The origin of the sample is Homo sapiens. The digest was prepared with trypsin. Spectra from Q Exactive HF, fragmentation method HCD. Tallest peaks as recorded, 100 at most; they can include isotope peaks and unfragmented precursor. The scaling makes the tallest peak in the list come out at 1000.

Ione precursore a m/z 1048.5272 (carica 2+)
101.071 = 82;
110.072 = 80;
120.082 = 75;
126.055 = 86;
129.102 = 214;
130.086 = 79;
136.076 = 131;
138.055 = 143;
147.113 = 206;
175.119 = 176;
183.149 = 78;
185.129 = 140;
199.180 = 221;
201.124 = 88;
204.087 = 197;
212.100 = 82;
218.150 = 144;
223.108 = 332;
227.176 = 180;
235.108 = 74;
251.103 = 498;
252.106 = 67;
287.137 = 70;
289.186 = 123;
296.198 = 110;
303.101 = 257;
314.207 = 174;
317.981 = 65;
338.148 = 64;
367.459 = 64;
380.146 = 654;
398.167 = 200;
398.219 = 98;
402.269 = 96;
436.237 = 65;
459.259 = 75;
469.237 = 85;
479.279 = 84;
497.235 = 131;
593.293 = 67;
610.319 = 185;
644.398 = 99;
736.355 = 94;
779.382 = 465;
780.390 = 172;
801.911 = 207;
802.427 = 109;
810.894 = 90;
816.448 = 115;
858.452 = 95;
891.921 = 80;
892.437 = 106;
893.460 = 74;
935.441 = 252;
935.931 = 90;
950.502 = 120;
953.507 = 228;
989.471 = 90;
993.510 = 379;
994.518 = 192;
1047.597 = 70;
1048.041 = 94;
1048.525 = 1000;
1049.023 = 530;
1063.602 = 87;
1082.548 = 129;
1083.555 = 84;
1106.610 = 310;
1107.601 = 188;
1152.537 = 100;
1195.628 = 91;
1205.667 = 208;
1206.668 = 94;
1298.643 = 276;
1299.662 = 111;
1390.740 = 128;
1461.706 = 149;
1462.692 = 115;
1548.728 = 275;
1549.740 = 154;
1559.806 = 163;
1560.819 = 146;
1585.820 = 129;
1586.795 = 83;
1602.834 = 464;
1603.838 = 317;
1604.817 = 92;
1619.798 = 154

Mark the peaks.
m/z 1048.525: parent++
m/z 1049.023: parent++ 13C
m/z 1298.643: y12+
m/z 1548.728: y14+
m/z 935.441: y17++
m/z 953.507: y9+
m/z 199.180: a2+
m/z 129.102: y1-H2O+
m/z 147.113: y1+
m/z 227.176: b2+
m/z 314.207: b3+
m/z 1549.740: y14+ 13C
m/z 1461.706: y13+
m/z 218.150: y2+
m/z 136.076: immonium Y
m/z 1082.548: y10+
m/z 289.186: y3+
m/z 816.448: y8+
m/z 296.198: b3-H2O+
m/z 644.398: y6+
m/z 402.269: y4+
m/z 1195.628: y11+
m/z 201.124: y2-NH3+
m/z 1083.555: y10+ 13C
m/z 891.921: y16++
m/z 110.072: immonium H
m/z 130.086: y1-NH3+
m/z 459.259: b4-H2O+

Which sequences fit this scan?
LLSYASYCIEHGDLELAAK [confident, 99%]

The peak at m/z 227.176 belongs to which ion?
The ion b2+ gives the peak at m/z 227.176; it corresponds to the first 2 residues (LL), charge 1+.

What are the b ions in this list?
b2 and b3.

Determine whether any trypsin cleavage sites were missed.
No, none.